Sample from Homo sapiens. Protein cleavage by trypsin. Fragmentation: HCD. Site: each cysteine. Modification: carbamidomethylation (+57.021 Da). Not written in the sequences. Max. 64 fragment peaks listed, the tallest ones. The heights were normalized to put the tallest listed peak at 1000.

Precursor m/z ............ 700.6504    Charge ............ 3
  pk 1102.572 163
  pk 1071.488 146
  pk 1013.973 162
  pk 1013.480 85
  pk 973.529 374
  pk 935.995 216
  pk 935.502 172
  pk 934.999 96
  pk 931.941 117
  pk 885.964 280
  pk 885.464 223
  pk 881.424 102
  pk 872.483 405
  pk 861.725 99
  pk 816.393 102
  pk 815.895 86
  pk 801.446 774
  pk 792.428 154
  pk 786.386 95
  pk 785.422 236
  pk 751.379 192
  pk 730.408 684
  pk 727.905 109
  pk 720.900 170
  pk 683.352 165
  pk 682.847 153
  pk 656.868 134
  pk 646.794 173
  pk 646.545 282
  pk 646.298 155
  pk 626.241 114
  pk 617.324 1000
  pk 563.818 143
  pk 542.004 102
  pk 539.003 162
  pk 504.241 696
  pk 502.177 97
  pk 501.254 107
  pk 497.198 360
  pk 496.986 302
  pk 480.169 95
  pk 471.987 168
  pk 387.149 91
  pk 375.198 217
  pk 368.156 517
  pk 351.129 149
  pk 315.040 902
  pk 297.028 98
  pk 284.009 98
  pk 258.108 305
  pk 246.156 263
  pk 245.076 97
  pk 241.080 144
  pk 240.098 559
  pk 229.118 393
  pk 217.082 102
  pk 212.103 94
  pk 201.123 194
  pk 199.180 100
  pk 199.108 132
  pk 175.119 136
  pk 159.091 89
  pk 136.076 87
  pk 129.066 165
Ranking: {"(pyro)-QQQEEDEQETAALLEEAR": "99%"}
Modifications: cyclisation to pyroglutamate on the N-terminus
Elemental formula: C85H134N24O38
Mass error: +0.1 ppm
Share of listed intensity explained: 50%
Cleavages seen: 14 of 17
Protein match: Splicing factor YJU2 (YJU2, Q9BW85)
Taxon: Homo sapiens
Observed mass: 2098.929 Da
Order not fixed by the main ion series: Q1-Q2, D6-Q8
Matched peaks:
  175.119 y1+ +R
  246.156 y2+ +A
  375.198 y3+ +E
  504.241 y4+ +E
  617.324 y5+ +L
  730.408 y6+ +L
  801.446 y7+ +A
  872.483 y8+ +A
  973.529 y9+ +T
  1102.572 y10+ +E
  240.098 b2+ +(pyro)-QQ
  368.156 b3+ +Q
  497.198 b4+ +E
  626.241 b5+ +E
  351.129 b3-NH3+
  480.169 b4-NH3+
  212.103 a2+
  217.082 int(ED-CO)
  245.076 int(ED)
  258.108 int(QE)
  387.149 int(QEE)
  502.177 int(QEED)